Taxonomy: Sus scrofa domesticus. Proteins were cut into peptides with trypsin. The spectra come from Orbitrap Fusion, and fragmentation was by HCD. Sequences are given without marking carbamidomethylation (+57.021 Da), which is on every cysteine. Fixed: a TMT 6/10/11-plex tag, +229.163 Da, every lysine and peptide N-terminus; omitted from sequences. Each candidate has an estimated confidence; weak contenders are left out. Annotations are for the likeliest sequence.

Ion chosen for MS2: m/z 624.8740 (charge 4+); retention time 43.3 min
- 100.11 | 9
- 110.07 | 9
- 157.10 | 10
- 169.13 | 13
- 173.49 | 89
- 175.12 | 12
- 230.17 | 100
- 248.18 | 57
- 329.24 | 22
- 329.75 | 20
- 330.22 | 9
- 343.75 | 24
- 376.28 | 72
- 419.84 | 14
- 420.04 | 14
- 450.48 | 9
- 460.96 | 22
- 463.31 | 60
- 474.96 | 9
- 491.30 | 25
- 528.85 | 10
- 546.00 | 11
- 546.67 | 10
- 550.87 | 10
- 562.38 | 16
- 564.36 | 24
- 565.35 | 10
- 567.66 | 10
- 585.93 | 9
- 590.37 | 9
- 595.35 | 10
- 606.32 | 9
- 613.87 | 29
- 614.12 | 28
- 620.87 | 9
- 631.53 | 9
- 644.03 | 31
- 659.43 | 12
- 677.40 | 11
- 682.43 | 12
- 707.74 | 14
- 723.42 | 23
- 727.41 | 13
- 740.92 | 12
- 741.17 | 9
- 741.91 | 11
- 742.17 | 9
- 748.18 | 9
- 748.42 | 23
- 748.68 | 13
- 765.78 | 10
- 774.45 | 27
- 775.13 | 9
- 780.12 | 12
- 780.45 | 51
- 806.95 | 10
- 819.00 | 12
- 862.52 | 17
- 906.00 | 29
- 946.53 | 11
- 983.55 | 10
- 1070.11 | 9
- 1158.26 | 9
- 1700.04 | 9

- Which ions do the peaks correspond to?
  376.28 (y1 +K), 491.30 (y2 +D), 590.37 (y3 +V), 677.40 (y4 +S), 774.45 (y5 +P), 806.95 (y14²⁺), 906.00 (y16²⁺ +PT), 723.42 (y17³⁺ +K), 329.24 (b1 +V), 343.75 (b2²⁺ +K), 528.85 (b6²⁺), 564.36 (b7²⁺ +A), 460.96 (b9³⁺ +PR), 707.74 (b17³⁺), 682.43 (b9-NH3²⁺), 230.17 (whole tag)

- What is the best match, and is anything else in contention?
  VKPTATAPRPSGTPSVDK (99%)

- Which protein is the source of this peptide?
  Microtubule-associated protein (A0A480TI18), residues 1974 to 1991; the same sequence is also encoded elsewhere (other genes: 7).

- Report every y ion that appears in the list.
  y1, y2, y3, y4, y5, y14, y16 and y17.